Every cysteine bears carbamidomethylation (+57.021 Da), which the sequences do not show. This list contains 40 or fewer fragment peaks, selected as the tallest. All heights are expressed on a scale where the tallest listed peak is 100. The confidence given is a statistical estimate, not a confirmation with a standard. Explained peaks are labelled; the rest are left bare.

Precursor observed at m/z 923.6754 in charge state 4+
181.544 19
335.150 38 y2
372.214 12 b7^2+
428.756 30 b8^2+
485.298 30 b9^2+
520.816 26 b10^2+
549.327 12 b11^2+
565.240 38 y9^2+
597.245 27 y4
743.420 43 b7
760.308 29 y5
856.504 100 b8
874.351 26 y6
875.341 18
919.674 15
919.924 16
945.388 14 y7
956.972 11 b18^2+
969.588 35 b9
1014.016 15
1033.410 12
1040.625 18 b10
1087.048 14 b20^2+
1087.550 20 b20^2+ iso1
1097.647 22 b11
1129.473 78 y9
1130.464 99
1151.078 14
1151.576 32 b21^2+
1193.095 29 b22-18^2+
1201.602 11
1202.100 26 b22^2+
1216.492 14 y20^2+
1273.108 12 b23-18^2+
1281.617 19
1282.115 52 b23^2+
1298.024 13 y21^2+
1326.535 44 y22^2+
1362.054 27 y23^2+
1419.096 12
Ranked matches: {"RPYGVGLLIAGYDDMGPHIFQ[Deamidated]TCPSANYFDCR": "80%", "RPYGVGLLIAGYDDMGPHIFQTCPSAN[Deamidated]YFDCR": "5%"}
Source protein: Proteasome subunit alpha type-1 (PSMA1, P25786); Position in protein: 126-157; Neutral mass: 3690.672 Da

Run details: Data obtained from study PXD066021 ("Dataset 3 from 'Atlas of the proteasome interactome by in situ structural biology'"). Sample source (organism): Homo sapiens. Sample conditions: strain: HCT116; material: cells; genotype: RPN11 biotin-TEV tagged knock-in; treatment: in situ SDA UV crosslinking. The digesting enzyme was trypsin. Recorded on Orbitrap Eclipse.